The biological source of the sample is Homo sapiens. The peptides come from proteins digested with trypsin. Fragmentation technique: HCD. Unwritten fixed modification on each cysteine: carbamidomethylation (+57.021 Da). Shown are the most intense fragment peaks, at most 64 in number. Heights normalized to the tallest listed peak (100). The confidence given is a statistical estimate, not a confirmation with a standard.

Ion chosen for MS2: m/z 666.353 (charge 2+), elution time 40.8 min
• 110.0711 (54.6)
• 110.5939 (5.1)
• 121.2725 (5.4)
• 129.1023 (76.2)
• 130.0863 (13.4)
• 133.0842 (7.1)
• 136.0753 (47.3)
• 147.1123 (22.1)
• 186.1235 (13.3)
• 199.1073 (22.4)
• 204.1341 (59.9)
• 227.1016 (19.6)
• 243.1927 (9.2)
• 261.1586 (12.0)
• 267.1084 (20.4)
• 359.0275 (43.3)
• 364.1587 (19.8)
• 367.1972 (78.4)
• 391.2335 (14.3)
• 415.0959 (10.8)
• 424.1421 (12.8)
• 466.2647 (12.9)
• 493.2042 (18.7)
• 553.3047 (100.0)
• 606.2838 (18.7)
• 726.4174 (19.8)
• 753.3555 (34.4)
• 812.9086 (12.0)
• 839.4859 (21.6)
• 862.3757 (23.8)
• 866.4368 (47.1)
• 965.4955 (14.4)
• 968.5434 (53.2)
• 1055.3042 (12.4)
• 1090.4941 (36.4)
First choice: PEHELFLVYGK - 0.99
Mods: none
Cleavages seen: 9 of 10
Order taken from the database: P1-E2
Marked peaks: y9++ at 553.3047; y3 at 367.1972; y1-H2O at 129.1023; y2 at 204.1341; imm(H) at 110.0711; y8 at 968.5434; imm(Y) at 136.0753; b7 at 866.4368; b6 at 753.3555; a2 at 199.1073; y1 at 147.1123; EH internal at 267.1084; b3 at 364.1587; y6 at 726.4174; b2 at 227.1016; b4 at 493.2042; b5 at 606.2838; b8 at 965.4955; y1-NH3 at 130.0863; y2-H2O at 186.1235; y4 at 466.2647; LF internal at 261.1586